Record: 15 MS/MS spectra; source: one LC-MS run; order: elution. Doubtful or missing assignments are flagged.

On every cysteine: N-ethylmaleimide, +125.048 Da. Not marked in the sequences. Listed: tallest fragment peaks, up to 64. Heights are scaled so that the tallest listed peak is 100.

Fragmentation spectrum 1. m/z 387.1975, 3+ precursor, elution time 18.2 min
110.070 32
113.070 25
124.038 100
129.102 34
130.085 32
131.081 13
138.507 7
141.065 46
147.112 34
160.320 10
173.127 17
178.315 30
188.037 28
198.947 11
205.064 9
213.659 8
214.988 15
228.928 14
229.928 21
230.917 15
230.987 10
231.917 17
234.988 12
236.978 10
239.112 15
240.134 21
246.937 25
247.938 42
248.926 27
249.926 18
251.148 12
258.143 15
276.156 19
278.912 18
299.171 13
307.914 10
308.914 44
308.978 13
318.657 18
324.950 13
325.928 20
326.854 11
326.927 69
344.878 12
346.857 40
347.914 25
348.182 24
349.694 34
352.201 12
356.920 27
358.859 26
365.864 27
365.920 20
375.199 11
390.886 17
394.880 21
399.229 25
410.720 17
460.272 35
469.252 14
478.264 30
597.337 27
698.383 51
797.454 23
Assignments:
- y6, 698.383
- b2-CH4SO, 141.065
- y4, 460.272
- y1, 147.112
- y6²⁺, 349.694
- y1-H2O, 129.102
- y1-NH3, 130.085
- immonium H, 110.070
- y9²⁺, 478.264
- parent-CH4SO³⁺, 365.864
- y5, 597.337
- y7²⁺, 399.229
- y7, 797.454
- y2, 276.156
- y2-H2O, 258.143
- y9-H2O²⁺, 469.252
- y5²⁺, 299.171
- b2, 205.064
Top hit: GM(ox)GTVTHIAEK
Confidence in the match: 0.99
Lower-ranked matches: none
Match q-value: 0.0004
Residues the ladder does not order: G1-M2, G3-T4, I8-A9

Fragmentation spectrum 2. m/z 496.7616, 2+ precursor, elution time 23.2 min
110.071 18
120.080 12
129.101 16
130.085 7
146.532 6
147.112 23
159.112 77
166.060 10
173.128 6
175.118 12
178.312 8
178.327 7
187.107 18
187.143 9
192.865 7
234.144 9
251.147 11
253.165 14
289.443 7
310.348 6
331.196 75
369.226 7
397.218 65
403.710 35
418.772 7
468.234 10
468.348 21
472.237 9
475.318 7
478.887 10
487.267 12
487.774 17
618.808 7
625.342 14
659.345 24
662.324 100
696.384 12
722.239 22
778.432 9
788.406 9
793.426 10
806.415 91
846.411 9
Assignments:
- b6, 662.324
- y7, 806.415
- a2, 159.112
- y3, 331.196
- y7²⁺, 403.710
- y6, 659.345
- y1, 147.112
- b2, 187.107
- y1-H2O, 129.101
- immonium F, 120.080
- y2, 234.144
- y7-H2O, 788.406
- b8, 846.411
- y1-NH3, 130.085
Top hit: SVFGRDPSK
Confidence in the match: 0.99
Lower-ranked matches: none
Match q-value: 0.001
Residues the ladder does not order: S1-V2, G4-D6

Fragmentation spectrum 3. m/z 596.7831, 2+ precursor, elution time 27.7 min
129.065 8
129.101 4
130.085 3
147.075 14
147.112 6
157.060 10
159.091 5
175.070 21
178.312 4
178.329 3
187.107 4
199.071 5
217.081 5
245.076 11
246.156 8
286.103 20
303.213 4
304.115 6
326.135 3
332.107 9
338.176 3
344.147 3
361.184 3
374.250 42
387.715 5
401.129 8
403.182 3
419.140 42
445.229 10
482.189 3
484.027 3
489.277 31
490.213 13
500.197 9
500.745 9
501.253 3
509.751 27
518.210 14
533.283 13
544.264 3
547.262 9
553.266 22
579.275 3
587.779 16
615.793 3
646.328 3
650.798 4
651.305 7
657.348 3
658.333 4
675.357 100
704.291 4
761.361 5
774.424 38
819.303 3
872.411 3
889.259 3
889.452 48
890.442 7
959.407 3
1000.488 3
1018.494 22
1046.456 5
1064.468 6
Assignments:
- y5, 675.357
- y7, 889.452
- b4, 419.140
- y3, 374.250
- y6, 774.424
- y4, 489.277
- y8²⁺, 509.751
- y9²⁺, 553.266
- y8, 1018.494
- b2, 175.070
- b3-H2O, 286.103
- parent-H2O²⁺, 587.779
- a2, 147.075
- b5, 518.210
- a5, 490.213
- ED internal, 245.076
- y7²⁺, 445.229
- b2-H2O, 157.060
- b5-H2O, 500.197
- SED internal, 332.107
- y8-H2O²⁺, 500.745
- b4-H2O, 401.129
- b3, 304.115
- y1, 147.112
- SE internal, 217.081
- immonium W, 159.091
- y6²⁺, 387.715
- SE-H2O internal, 199.071
- b9, 1046.456
- y2, 303.213
- y5-NH3, 658.333
- b6, 704.291
- y1-H2O, 129.101
- EDV internal, 344.147
- EDV-H2O internal, 326.135
- y9-H2O²⁺, 544.264
- y8-H2O, 1000.488
- y5-H2O, 657.348
- y1-NH3, 130.085
Top hit: SSEDVWDARK
Confidence in the match: 0.99
Lower-ranked matches: none
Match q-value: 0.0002
Residues the ladder does not order: none

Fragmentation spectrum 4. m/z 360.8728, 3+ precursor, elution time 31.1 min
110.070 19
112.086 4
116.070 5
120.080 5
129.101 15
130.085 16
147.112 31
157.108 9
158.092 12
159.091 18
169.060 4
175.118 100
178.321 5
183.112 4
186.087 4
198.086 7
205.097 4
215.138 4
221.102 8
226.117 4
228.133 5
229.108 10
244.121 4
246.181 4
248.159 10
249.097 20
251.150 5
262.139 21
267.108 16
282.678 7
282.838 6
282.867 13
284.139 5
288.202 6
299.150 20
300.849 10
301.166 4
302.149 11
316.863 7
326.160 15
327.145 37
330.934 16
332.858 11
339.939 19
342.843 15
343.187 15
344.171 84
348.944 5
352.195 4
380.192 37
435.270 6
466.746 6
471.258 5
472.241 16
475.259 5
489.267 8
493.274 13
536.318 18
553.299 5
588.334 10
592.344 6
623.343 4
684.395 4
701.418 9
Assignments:
- b3, 380.192
- y1, 147.112
- y2, 262.139
- immonium H, 110.070
- y1-NH3, 130.085
- y4-NH3, 472.241
- y1-H2O, 129.101
- b4, 493.274
- y5, 588.334
- y6, 701.418
- y4, 489.267
- b5, 592.344
- y4-H2O, 471.258
- y6-NH3, 684.395
- a2, 215.138
- a3, 352.195
Top hit: LEHIVQVDK
Confidence in the match: 0.99
Lower-ranked matches: none
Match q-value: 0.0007
Residues the ladder does not order: L1-H3, Q6-V7

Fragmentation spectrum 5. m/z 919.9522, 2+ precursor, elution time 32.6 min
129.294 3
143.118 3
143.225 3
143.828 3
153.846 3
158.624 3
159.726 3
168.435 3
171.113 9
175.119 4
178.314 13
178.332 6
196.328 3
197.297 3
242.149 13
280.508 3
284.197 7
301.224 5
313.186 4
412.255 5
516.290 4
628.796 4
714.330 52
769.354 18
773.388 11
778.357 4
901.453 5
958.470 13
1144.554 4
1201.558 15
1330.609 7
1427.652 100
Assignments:
- y15, 1427.652
- y15²⁺, 714.330
- y16-H2O²⁺, 769.354
- y13, 1201.558
- y10, 958.470
- IQ internal, 242.149
- y8, 773.388
- b2, 171.113
- b3, 284.197
- y14, 1330.609
- y9, 901.453
- b4, 412.255
- AIQ internal, 313.186
- y16²⁺, 778.357
- y1, 175.119
- y5, 516.290
- a2, 143.118
Top hit: VAIQPEGGEGQGAEQAAAR
Confidence in the match: 0.99
Lower-ranked matches: none
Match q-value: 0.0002
Residues the ladder does not order: V1-A2, G7-E9, G12-E14, Q15-A18

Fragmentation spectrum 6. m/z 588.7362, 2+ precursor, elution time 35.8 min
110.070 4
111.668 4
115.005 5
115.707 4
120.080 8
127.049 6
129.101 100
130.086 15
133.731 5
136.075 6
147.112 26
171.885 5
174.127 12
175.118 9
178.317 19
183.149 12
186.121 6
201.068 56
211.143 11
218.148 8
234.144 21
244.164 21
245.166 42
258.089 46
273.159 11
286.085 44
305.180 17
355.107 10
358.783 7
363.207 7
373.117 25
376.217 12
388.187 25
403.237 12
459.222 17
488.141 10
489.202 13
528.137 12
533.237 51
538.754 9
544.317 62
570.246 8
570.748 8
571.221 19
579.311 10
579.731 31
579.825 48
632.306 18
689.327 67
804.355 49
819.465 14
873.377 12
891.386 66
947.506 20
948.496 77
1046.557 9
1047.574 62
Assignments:
- y1-H2O, 129.101
- y6, 689.327
- y8, 891.386
- a1, 201.068
- y4, 533.237
- y7, 804.355
- a2, 258.089
- b2, 286.085
- parent-H2O²⁺, 579.731
- y1, 147.112
- b3, 373.117
- y2, 234.144
- y5, 632.306
- y3, 305.180
- y1-NH3, 130.086
- y8-H2O, 873.377
- b3-H2O, 355.107
- b4, 488.141
Top hit: CGSDGVCASK
Confidence in the match: 0.99
Lower-ranked matches: none
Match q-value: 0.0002
Residues the ladder does not order: C1-G2

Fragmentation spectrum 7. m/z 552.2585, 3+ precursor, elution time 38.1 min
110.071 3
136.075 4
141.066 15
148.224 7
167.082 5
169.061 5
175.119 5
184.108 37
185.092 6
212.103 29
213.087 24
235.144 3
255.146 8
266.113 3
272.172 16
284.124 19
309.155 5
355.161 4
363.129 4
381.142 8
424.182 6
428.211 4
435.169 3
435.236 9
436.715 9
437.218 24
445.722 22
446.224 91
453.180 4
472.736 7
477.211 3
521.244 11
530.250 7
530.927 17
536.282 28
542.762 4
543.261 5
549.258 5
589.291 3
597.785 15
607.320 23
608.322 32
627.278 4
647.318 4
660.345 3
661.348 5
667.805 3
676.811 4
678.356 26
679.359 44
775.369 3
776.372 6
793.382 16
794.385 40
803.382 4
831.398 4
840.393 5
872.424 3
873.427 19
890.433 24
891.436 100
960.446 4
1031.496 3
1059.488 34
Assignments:
- parent-CH4SO³⁺, 530.927
- y10²⁺, 597.785
- y9²⁺, 549.258
- y11²⁺, 647.318
- y8, 960.446
- y7, 831.398
- y5, 589.291
- immonium H, 110.071
- b8²⁺, 477.211
Top hit: M(ox)DVVPHEELSPEEK
Confidence in the match: 0.90
Lower-ranked matches: none
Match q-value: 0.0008
Residues the ladder does not order: M1-V3, S10-K14

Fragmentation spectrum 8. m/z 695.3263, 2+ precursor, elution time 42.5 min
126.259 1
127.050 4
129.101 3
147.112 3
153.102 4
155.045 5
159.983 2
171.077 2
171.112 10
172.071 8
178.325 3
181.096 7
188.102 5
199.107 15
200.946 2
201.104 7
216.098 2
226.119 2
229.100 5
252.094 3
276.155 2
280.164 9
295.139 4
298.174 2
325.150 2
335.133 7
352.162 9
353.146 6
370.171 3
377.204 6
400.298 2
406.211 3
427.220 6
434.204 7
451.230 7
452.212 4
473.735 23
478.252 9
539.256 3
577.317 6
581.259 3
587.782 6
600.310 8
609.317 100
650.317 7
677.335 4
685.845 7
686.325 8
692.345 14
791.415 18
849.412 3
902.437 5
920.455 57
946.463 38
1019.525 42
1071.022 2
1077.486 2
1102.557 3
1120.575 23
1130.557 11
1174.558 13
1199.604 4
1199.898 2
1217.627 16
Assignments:
- y10, 946.463
- y10²⁺, 473.735
- y12, 1174.558
- parent-H2O²⁺, 686.325
- y6, 650.317
- y12²⁺, 587.782
- a2, 188.102
- b3-H2O, 295.139
- y9, 849.412
- y1, 147.112
- y11²⁺, 539.256
- y1-H2O, 129.101
- b2, 216.098
Top hit: NTPMPGAAPSGFDK
Confidence in the match: 0.90
Lower-ranked matches: none
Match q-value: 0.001
Residues the ladder does not order: N1-T2, G6-A8, P9-D13
Looks chimeric with: GNPTVEVDVTTEK/2 at m/z 694.85, with b2 172.071, y2 276.155, b4 370.171, y3 377.204, y4 478.252, y5 577.317, y6 692.345, y7 791.415, y8 920.455, y9 1019.525, y10 1120.575, y11 1217.627

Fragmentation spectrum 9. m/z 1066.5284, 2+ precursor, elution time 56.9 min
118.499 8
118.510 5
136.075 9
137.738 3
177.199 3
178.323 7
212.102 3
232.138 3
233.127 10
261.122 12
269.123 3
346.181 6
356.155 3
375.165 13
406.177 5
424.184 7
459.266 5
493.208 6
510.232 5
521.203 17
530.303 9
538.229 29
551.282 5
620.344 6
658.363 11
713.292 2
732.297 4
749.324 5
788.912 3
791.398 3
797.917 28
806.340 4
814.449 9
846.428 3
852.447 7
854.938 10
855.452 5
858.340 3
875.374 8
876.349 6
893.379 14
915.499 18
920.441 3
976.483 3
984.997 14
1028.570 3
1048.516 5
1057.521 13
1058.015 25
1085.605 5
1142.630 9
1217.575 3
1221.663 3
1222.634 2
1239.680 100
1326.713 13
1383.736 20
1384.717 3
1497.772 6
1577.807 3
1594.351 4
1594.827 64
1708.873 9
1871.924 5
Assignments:
- y13, 1239.680
- y17, 1594.827
- b4, 538.229
- y17²⁺, 797.917
- parent-NH3²⁺, 1058.015
- y15, 1383.736
- y9, 915.499
- b4-NH3, 521.203
- y20²⁺, 984.997
- b8, 893.379
- y14, 1326.713
- PYN internal, 375.165
- parent-H2O²⁺, 1057.521
- b2, 261.122
- y6, 658.363
- y18²⁺, 854.938
- a2, 233.127
- y12, 1142.630
- y18, 1708.873
- immonium Y, 136.075
- y8, 814.449
- y5, 530.303
- b8-H2O, 875.374
- b3, 424.184
- b8-NH3, 876.349
- y13²⁺, 620.344
- y16, 1497.772
- y3, 346.181
- b3-H2O, 406.177
- y4, 459.266
- a4, 510.232
- y11, 1085.605
- b6, 749.324
- y19, 1871.924
- b6-NH3, 732.297
- b7, 806.340
- y2, 232.138
- NP internal, 212.102
- y17-H2O²⁺, 788.912
- y20-NH3²⁺, 976.483
- PNG internal, 269.123
- y10, 1028.570
- y13-H2O, 1221.663
- y17-NH3, 1577.807
- PNGS internal, 356.155
- y18-NH3²⁺, 846.428
Top hit: YPYNPNGSPGGITGVQALNGR
Confidence in the match: 0.99
Lower-ranked matches: none
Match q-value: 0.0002
Residues the ladder does not order: G14-V15, G20-R21

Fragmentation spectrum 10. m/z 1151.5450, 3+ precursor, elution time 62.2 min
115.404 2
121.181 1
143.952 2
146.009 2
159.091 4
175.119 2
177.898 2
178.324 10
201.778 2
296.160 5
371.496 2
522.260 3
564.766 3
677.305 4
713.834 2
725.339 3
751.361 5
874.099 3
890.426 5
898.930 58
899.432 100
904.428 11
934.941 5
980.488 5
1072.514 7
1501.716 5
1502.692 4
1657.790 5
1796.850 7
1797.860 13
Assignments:
- y19²⁺ M+1, 899.432
- y19²⁺, 898.930
- y19 M+1, 1797.860
- y9, 904.428
- y19, 1796.850
- y11, 1072.514
- y16²⁺, 751.361
- PPT internal, 296.160
- y19-NH3²⁺, 890.426
- y16, 1501.716
- b6, 677.305
- immonium W, 159.091
- y1, 175.119
Top hit: AYWQGAPNPAAASSAAAAPPTPSTGSPAPGSSGSAWR
Confidence in the match: 0.60
Lower-ranked matches: none

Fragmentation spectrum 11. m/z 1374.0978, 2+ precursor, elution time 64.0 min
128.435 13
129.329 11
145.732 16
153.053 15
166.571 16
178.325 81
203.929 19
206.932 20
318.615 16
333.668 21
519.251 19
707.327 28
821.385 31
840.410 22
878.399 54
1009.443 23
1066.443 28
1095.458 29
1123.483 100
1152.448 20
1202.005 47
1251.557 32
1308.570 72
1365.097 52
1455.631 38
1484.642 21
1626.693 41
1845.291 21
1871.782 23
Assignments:
- y12, 1123.483
- y14, 1308.570
- y9, 878.399
- parent-H2O²⁺, 1365.097
- y27²⁺, 1202.005
- y17, 1626.693
- y15, 1455.631
- y13, 1251.557
- y8, 821.385
- y24²⁺, 1095.458
- y11, 1066.443
- y6, 707.327
- y20, 1871.782
- y10, 1009.443
- y4, 519.251
Top hit: SASVGGVGGGFGGMGNFGQGGMGGGSTSEQR
Confidence in the match: 0.90
Lower-ranked matches: none
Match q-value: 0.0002
Residues the ladder does not order: S1-V4, G5-V7, G8-F11, G12-M14, G15-N16, S26-T27, S28-R31

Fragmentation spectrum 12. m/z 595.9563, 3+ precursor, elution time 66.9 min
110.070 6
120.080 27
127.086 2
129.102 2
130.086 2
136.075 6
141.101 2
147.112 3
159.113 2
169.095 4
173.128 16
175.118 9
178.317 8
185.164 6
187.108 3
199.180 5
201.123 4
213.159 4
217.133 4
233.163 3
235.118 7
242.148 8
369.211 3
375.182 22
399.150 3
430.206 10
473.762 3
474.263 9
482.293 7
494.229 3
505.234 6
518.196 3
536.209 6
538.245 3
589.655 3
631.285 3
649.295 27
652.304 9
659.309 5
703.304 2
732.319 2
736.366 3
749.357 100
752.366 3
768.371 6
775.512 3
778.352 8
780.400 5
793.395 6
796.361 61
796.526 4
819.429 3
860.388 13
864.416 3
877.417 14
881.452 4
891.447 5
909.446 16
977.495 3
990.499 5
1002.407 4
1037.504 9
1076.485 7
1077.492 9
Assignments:
- y6, 749.357
- b7, 796.361
- b6, 649.295
- immonium F, 120.080
- y6²⁺, 375.182
- b8, 909.446
- y7, 877.417
- y7-NH3, 860.388
- y7-H2O²⁺, 430.206
- y5, 652.304
- y1, 175.118
- b9, 1037.504
- b7-H2O, 778.352
- IQ internal, 242.148
- b2, 235.118
- immonium H, 110.070
- b5, 536.209
- a7, 768.371
- y4, 505.234
- y8, 990.499
- a8, 881.452
- PA internal, 169.095
- b6-H2O, 631.285
- PADD internal, 399.150
- b5-H2O, 518.196
- PA-CO internal, 141.101
Top hit: HPADDIFIQPFNTDR
Confidence in the match: 0.99
Lower-ranked matches: none
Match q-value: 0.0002
Residues the ladder does not order: H1-P2, A3-D5, N12-D14

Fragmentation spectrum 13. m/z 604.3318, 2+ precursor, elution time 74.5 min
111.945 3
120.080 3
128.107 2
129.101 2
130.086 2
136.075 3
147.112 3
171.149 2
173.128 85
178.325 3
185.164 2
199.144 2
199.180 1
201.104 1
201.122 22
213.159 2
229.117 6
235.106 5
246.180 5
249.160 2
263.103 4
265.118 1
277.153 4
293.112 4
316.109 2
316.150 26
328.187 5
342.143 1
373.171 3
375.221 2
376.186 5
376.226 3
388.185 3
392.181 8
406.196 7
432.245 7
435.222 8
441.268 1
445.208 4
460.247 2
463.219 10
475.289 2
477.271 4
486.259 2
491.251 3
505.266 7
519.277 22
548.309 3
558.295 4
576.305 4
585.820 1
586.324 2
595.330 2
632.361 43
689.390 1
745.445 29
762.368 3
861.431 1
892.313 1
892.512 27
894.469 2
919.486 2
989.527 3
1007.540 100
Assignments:
- y9, 1007.540
- a2, 173.128
- y6, 632.361
- y7, 745.445
- y8, 892.512
- b3, 316.150
- b2, 201.122
- y5, 519.277
- b4, 463.219
- a4, 435.222
- y4, 432.245
- ID internal, 229.117
- y2, 246.180
- DF-CO internal, 235.106
- IDF internal, 376.186
- b4-H2O, 445.208
- DF internal, 263.103
- b5-H2O, 558.295
- b5, 576.305
- y9-H2O, 989.527
- SGEV internal, 373.171
- a5, 548.309
- y1, 147.112
- immonium F, 120.080
- parent-H2O²⁺, 595.330
- y1-NH3, 130.086
- y3, 375.221
- y1-H2O, 129.101
- b6, 689.390
Top hit: SIDFILSGEVK
Confidence in the match: 0.99
Lower-ranked matches: none
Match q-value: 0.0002
Residues the ladder does not order: S1-I2

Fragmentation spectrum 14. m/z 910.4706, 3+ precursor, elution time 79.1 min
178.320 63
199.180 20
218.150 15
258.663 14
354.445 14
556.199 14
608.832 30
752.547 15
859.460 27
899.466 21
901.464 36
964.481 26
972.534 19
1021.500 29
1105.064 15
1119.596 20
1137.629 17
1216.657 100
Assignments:
- y11, 1216.657
- y11²⁺, 608.832
- y10, 1119.596
- a2, 199.180
- y9, 972.534
- y2, 218.150
Top hit: LLESLQGEQATQNTPFLDENALVAK
Confidence in the match: 0.60
Lower-ranked matches: none

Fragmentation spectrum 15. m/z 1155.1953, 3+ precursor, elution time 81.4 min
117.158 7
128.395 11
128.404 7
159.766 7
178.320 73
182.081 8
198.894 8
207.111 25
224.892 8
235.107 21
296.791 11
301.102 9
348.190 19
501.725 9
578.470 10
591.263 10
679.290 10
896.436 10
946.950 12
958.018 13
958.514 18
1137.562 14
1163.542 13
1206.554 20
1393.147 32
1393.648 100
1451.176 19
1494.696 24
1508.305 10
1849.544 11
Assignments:
- b26²⁺ M+1, 1393.648
- b26²⁺, 1393.147
- a2, 207.111
- y14, 1494.696
- b2, 235.107
- y23²⁺, 1206.554
- b3, 348.190
- y18²⁺, 946.950
- y17²⁺, 896.436
- b6, 679.290
Top hit: SFLESDPEFSGLDFTPLSDSPAHHNGASWTSK
Confidence in the match: 0.90
Lower-ranked matches: none
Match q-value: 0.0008
Residues the ladder does not order: S1-F2, E4-D6, P7-F9, S10-F14, P16-S18, D19-G26, A27-K32

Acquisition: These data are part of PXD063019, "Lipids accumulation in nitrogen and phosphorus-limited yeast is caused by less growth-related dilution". Species listed for the study: Yarrowia lipolytica and Rhodotorula toruloides. Conditions of this sample: strain: IFO0880; material: cells; method: label-free data-dependent acquisition, Orbitrap Fusion Lumos. Enzymatic digestion was performed using trypsin. Fragmentation mode: HCD.